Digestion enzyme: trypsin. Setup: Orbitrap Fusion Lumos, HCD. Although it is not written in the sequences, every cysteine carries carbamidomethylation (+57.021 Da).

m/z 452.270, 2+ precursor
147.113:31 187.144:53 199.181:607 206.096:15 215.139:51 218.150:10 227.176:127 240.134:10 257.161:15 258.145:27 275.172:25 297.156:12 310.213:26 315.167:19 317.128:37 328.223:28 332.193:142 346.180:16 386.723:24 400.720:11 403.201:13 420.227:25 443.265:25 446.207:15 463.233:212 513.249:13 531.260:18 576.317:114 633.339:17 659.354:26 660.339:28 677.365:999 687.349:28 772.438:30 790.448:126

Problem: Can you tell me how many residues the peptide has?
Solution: Residues: 8.

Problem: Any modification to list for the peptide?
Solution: No, none.

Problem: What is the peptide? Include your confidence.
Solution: LITLMGQK
Confidence in the match: secure

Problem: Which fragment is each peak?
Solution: 147.113: y1; 187.144: IT-CO internal; 199.181: a2; 215.139: IT internal; 227.176: b2; 257.161: y2-H2O; 258.145: y2-NH3; 275.172: y2; 310.213: b3-H2O; 315.167: y3-NH3; 317.128: MGQ internal; 328.223: b3; 332.193: y3; 346.180: TLM internal; 386.723: y7-H2O++; 403.201: TLMG internal; 443.265: prec-H2O++; 446.207: y4-NH3; 463.233: y4; 576.317: y5; 659.354: y6-H2O; 660.339: y6-NH3; 677.365: y6; 772.438: y7-H2O; 790.448: y7